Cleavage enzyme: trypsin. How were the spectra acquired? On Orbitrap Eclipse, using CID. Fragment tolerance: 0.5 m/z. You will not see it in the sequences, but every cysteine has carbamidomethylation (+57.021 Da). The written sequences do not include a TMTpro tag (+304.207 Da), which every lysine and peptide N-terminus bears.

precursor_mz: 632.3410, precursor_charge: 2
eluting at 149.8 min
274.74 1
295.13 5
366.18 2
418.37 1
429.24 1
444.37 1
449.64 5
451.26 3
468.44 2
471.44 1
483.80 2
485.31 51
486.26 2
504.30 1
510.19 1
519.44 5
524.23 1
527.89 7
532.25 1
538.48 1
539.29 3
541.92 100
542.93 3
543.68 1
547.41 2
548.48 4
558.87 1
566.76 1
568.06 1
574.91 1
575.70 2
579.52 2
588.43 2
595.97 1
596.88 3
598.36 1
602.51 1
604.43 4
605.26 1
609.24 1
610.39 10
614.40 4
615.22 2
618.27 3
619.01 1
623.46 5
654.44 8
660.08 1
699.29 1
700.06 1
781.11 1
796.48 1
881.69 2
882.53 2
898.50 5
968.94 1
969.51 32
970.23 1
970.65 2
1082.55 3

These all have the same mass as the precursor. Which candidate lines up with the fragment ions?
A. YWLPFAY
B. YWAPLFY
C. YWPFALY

Candidate C. Matches among the b and y ions: 5 for A, 6 for B and 9 for C.

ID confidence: 98%
Annotation: b_5 = 969.51 | y_5 = 610.39 | b_2 = 654.44 | p-H2O++ = 623.46 | b_4 = 898.50 | y_2 = 295.13 | b_6 = 1082.55